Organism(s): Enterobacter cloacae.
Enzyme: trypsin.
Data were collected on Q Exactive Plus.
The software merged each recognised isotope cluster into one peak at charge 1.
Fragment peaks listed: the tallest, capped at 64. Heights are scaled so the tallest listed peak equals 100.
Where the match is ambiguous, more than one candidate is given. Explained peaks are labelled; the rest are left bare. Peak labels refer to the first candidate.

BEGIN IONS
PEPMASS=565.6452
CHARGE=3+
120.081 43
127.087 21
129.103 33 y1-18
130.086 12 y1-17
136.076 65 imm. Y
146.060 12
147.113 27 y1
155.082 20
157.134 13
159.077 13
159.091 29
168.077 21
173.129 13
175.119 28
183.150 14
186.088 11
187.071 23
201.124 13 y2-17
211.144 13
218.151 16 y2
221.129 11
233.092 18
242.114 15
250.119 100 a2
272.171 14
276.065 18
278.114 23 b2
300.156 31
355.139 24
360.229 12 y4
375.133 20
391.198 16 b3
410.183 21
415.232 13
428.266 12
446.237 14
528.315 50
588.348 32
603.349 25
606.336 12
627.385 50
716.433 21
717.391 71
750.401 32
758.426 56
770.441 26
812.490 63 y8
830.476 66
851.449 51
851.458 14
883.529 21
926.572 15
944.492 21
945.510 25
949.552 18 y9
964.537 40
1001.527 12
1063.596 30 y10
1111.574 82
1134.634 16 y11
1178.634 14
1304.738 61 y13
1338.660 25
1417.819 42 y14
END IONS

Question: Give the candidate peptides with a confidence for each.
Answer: NYLGLANHPELIAAAK
Match confidence: 99%

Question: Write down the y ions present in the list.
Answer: y1, y2, y4, y8, y9, y10, y11, y13 and y14.

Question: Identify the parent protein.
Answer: 2-amino-3-ketobutyrate coenzyme A ligase (kbl, A0AB37VJM0), residues 51 to 66.